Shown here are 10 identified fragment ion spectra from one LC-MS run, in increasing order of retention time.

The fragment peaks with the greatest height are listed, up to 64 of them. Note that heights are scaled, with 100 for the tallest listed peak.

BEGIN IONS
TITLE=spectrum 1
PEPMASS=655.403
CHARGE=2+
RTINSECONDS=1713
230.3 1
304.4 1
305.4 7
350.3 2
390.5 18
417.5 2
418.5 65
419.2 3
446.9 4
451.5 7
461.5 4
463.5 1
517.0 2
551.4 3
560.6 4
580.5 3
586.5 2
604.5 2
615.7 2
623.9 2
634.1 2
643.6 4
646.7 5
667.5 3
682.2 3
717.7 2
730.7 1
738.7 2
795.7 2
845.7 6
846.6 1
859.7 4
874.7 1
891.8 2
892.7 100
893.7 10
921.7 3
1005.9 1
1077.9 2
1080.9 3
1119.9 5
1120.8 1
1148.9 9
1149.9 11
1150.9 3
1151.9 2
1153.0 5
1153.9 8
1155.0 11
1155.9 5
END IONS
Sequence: (+304.21)-LPGASEK(+304.21) [99%]
Peak labels:
  892.7 y(6)
  418.5 b(1)
  390.5 a(1)
  893.7 y(6) isotope
  451.5 y(1)
  646.7 precursor-H2O²⁺
  859.7 b(6)
  643.6 b(4)
  446.9 y(6)²⁺
  667.5 y(3)
  580.5 y(2)
  738.7 y(4)

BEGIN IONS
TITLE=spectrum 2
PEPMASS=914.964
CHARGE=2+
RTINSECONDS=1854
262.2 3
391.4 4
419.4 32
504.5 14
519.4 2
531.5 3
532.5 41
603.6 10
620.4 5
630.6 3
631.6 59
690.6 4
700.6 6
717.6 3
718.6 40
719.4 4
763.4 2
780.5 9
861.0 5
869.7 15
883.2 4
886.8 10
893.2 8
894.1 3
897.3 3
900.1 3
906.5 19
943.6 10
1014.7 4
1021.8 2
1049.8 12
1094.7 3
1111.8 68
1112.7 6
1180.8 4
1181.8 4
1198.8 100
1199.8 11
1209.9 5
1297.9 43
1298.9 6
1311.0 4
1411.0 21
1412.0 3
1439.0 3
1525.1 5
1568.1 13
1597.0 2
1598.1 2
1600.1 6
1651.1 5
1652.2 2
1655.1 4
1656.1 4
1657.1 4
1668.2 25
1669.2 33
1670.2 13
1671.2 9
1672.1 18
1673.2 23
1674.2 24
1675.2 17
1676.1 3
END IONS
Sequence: (+304.21)-NLVSPAYC(+57.02)TQESR [99%]
Peak labels:
  1198.8 y(10)
  1111.8 y(9)
  631.6 b(3)
  1297.9 y(11)
  532.5 b(2)
  718.6 b(4)
  419.4 b(1)
  1411.0 y(12)
  869.7 b(6)-NH3
  504.5 a(2)
  1568.1 b(11)
  1049.8 b(7)
  1199.8 y(10) isotope
  603.6 a(3) or y(5)-NH3
  886.8 b(6)
  943.6 y(7)
  780.5 y(6)
  1112.7 y(9) isotope
  1298.9 y(11) isotope
  700.6 b(4)-H2O
  1209.9 b(8)
  620.4 y(5)
  1655.1 b(12)
  1014.7 y(8)
  1311.0 b(9)
  690.6 a(4)
  1656.1 b(12) isotope
  1180.8 y(10)-H2O
  1439.0 b(10)
  1094.7 y(9)-NH3
  1412.0 y(12) isotope
  262.2 y(2)
  1021.8 a(7)
  519.4 y(4)

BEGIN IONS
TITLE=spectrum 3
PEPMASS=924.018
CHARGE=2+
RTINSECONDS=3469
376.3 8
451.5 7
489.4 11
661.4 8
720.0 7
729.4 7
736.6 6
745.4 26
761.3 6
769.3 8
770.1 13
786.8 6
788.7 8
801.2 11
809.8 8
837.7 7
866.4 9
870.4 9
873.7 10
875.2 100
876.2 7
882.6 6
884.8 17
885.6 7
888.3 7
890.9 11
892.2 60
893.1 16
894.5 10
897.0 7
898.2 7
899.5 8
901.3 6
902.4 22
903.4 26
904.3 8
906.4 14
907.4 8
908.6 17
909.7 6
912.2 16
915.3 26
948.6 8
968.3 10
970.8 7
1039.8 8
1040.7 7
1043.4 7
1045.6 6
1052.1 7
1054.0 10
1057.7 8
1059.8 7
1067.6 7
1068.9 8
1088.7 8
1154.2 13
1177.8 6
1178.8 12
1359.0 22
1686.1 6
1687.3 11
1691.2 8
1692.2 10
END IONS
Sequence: (+304.21)-ALPC(+57.02)EVSTYAK(+304.21) [90%]
Peak labels:
  915.3 precursor-H2O²⁺
  1359.0 y(9)
  489.4 b(2)
  873.7 y(5)
  376.3 b(1)
  451.5 y(1)
  786.8 y(4)
  736.6 y(10)²⁺

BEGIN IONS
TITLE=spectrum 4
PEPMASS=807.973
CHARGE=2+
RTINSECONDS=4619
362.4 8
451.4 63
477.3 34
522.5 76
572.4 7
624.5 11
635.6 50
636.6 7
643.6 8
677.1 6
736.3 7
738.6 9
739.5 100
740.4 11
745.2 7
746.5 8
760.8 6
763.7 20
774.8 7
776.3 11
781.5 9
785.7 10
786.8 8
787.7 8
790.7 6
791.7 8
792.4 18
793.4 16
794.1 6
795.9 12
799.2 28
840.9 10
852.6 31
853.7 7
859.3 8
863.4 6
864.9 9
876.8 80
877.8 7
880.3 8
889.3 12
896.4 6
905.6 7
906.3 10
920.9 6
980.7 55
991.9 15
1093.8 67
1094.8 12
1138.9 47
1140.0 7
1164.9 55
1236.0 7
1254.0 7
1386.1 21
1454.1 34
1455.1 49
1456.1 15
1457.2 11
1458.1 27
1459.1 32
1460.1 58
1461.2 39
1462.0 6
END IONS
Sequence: (+304.21)-GDFDLQIAK(+304.21) [99%]
Peak labels:
  739.5 b(4)
  876.8 y(5)
  522.5 y(2)
  1093.8 b(7)
  451.4 y(1)
  1164.9 b(8)
  980.7 b(6)
  635.6 y(3)
  1138.9 y(7)
  477.3 b(2)
  852.6 b(5)
  799.2 precursor-H2O²⁺
  763.7 y(4)
  991.9 y(6)
  1094.8 b(7) isotope
  624.5 b(3)
  740.4 b(4) isotope
  362.4 b(1)
  877.8 y(5) isotope
  1140.0 y(7) isotope
  1254.0 y(8)
  853.7 b(5) isotope
  1236.0 y(8)-H2O
  636.6 y(3) isotope

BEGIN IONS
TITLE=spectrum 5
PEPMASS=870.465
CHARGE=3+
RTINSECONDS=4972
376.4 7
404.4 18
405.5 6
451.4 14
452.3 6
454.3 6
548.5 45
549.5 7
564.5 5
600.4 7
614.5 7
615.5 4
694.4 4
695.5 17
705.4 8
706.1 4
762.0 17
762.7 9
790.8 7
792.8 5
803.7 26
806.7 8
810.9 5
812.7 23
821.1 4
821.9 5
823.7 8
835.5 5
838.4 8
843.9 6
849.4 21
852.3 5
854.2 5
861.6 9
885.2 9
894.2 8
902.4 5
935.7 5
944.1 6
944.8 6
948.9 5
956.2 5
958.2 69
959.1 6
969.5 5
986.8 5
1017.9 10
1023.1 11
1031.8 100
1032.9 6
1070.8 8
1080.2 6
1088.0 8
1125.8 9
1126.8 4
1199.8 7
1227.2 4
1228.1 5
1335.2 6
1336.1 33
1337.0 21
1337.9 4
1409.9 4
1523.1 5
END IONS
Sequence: (+304.21)-RSEDDYEPIITYQFPK(+304.21) [99%]
Peak labels:
  1031.8 y(14)²⁺ or b(14)²⁺
  958.2 b(13)²⁺
  548.5 y(2) or b(2)
  803.7 b(11)-H2O²⁺
  812.7 b(11)²⁺
  695.5 y(3)
  762.0 b(10)²⁺
  451.4 y(1)
  885.2 b(12)-H2O²⁺
  894.2 b(12)²⁺
  823.7 y(4)
  705.4 b(9)²⁺
  806.7 y(4)-NH3
  600.4 b(7)²⁺
  1199.8 b(7)
  1080.2 b(15)²⁺
  852.3 y(11)²⁺
  986.8 y(5)
  1409.9 b(9)

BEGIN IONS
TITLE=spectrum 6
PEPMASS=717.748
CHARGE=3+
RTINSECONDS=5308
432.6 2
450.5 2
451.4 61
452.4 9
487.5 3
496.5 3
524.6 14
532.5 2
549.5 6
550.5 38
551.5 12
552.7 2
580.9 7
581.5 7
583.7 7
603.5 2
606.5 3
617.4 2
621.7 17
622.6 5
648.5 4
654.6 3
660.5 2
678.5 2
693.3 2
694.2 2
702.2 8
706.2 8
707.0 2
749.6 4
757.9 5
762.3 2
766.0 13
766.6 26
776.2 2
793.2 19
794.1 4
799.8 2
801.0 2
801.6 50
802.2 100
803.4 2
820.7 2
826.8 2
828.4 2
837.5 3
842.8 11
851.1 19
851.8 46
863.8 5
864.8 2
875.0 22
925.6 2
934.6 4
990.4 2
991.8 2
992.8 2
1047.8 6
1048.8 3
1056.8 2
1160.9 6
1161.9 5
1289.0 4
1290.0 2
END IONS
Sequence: (+304.21)-EGDLTNLLQNQAVK(+304.21) [99%]
Peak labels:
  451.4 y(1)
  801.6 b(12)²⁺
  550.5 y(2)
  851.1 b(13)²⁺
  621.7 y(3)
  524.6 b(7)²⁺
  766.0 b(11)²⁺
  551.5 y(2) isotope
  452.4 y(1) isotope
  702.2 b(10)²⁺
  1160.9 b(8)
  1047.8 b(7)
  622.6 y(3) isotope
  863.8 y(5)
  1161.9 b(8) isotope
  1289.0 b(9)
  749.6 y(4)
  934.6 b(6)
  496.5 y(6)²⁺
  1048.8 b(7) isotope
  606.5 b(3)
  864.8 y(5) isotope
  1290.0 b(9) isotope
  991.8 y(6)
  532.5 y(2)-H2O
  820.7 b(5)

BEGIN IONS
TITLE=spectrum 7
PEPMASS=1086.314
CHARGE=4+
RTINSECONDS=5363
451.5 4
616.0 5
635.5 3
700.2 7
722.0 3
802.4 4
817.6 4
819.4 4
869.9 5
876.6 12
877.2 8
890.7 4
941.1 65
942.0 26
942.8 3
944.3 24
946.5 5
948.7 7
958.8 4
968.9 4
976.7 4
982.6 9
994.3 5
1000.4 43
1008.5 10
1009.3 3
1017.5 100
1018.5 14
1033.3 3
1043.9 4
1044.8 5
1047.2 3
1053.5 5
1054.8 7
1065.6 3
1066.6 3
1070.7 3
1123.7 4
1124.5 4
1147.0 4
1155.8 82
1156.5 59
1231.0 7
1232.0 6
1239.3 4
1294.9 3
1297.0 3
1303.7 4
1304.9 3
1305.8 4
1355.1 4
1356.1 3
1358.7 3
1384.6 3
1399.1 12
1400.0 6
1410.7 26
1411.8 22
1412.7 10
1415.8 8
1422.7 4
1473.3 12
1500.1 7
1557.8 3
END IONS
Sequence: (+304.21)-GTAAENK(+304.21)ENLDPSNLM(+15.99)PPPNQTPAPDQPFALSTVR [90%]
Peak labels:
  1017.5 y(19)²⁺
  1155.8 b(16)²⁺
  1399.1 y(13)
  876.6 b(11)²⁺
  1231.0 y(11)
  1500.1 y(14)
  1400.0 y(13) isotope
  1232.0 y(11) isotope
  819.4 b(10)²⁺
  890.7 y(8)

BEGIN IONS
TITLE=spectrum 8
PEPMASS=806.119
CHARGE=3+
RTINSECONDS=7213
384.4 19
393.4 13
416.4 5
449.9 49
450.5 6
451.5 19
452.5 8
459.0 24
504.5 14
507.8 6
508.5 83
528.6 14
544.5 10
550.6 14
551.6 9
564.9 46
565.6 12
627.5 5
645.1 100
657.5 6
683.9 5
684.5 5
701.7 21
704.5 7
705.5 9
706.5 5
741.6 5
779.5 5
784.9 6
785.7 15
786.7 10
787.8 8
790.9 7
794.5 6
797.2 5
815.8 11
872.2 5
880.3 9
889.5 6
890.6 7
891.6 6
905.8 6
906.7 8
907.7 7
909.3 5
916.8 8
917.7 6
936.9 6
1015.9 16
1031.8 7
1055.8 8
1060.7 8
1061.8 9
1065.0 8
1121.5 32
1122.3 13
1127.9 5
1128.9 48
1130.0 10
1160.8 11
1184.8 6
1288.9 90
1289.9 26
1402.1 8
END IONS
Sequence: (+304.21)-AQPTTLVLPPQYVDDVISR [90%]
Peak labels:
  645.1 y(11)²⁺
  1288.9 y(11)
  508.5 b(7)²⁺
  1128.9 b(8)
  1121.5 b(18)²⁺
  1289.9 y(11) isotope
  459.0 b(6)²⁺
  701.7 y(12)²⁺
  1015.9 b(7)
  785.7 b(5)-H2O or y(7)-H2O
  504.5 b(2)
  1130.0 b(8) isotope
  916.8 b(6)
  1402.1 y(12)
  704.5 y(6)
  905.8 b(14)-H2O²⁺
  917.7 b(6) isotope
  684.5 b(4)-H2O

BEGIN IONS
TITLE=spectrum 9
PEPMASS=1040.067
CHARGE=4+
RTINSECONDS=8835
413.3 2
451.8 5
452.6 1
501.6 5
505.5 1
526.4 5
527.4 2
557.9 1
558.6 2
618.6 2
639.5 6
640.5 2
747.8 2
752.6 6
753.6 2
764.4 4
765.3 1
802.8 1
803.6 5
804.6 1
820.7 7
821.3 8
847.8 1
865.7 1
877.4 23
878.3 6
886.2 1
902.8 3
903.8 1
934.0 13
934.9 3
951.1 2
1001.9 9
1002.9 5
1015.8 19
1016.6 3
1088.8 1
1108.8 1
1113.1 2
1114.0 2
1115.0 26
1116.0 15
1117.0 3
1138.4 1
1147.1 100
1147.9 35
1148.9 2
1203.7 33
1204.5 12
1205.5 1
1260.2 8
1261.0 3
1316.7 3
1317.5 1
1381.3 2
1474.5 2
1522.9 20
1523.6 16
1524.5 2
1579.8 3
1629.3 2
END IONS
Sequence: (+304.21)-TVLGQVVLPGEELLLPEQEDAEGPGGAVERPLSLNAR [90%]
Peak labels:
  1115.0 b(8)
  877.4 b(14)²⁺
  1116.0 b(8) isotope
  934.0 b(15)²⁺
  1001.9 b(7)
  752.6 y(7)-H2O
  1002.9 b(7) isotope
  803.6 b(5)
  902.8 b(6)
  1316.7 y(25)²⁺
  804.6 b(5) isotope
  903.8 b(6) isotope

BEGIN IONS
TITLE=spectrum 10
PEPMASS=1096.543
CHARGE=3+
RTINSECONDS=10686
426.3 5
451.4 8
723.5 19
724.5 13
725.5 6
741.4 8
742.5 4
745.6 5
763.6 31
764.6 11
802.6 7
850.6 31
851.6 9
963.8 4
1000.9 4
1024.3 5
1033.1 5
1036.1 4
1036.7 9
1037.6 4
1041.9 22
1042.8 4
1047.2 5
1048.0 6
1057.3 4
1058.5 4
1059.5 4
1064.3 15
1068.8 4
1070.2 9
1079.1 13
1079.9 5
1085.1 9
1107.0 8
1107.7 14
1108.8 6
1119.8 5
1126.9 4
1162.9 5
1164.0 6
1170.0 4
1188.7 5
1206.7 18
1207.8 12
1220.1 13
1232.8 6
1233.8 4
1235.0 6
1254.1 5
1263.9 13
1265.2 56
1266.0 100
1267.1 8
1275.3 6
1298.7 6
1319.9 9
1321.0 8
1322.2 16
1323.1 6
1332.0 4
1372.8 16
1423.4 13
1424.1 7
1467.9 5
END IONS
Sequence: (+42.01)-MDSVAFEDVAVNFTQEEWALLSPSQK(+304.21) [90%]
Peak labels:
  763.6 y(4)
  850.6 y(5)
  1041.9 y(15)²⁺
  1206.7 b(11)
  1107.7 b(10)
  1207.8 b(11) isotope
  764.6 y(4) isotope
  851.6 y(5) isotope
  1036.7 b(9)
  451.4 y(1)
  1108.8 b(10) isotope
  745.6 y(4)-H2O
  1467.9 b(13)
  1188.7 b(11)-H2O
  1126.9 y(17)²⁺
  963.8 y(6)
  1037.6 b(9) isotope

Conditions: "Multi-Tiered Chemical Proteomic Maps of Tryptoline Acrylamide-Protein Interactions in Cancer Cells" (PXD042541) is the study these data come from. The biological material was derived from Homo sapiens. The sample: strain: Ramos; material: cells. The proteins were cleaved with trypsin. MS/MS fragmentation: CID. Low-resolution MS/MS; allow 0.5 m/z on fragment masses.